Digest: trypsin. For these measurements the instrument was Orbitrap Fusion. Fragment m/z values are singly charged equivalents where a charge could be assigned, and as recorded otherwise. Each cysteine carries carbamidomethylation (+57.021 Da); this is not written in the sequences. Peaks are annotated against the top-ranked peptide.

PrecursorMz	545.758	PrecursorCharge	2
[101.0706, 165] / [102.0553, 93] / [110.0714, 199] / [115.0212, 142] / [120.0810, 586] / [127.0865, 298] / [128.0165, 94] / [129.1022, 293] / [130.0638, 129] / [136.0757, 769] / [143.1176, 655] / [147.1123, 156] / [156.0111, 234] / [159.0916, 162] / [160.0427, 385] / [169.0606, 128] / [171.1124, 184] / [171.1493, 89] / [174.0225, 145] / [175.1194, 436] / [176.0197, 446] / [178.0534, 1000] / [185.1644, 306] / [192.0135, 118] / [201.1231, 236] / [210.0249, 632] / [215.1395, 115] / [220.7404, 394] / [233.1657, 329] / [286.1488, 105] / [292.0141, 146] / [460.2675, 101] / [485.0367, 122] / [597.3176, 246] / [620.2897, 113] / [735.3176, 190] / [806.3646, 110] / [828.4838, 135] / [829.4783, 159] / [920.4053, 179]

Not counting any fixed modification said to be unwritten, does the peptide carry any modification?
No modifications to list.

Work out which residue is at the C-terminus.
Residue: arginine (R).

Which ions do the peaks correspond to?
a2 143.1176
y1 175.1194
y5 735.3176
b2 171.1124
y7 920.4053
Imm-Q 101.0706
Imm-W 159.0916
y4 620.2897
y6 806.3646
y2-NH3 286.1488

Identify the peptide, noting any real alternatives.
#1 GLNADWMQR	0.99

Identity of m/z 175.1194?
The ion at m/z 175.1194 is y1, corresponding to the last residue (R), charge 1+.

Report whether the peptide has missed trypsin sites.
No missed cleavages.

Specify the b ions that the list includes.
b2.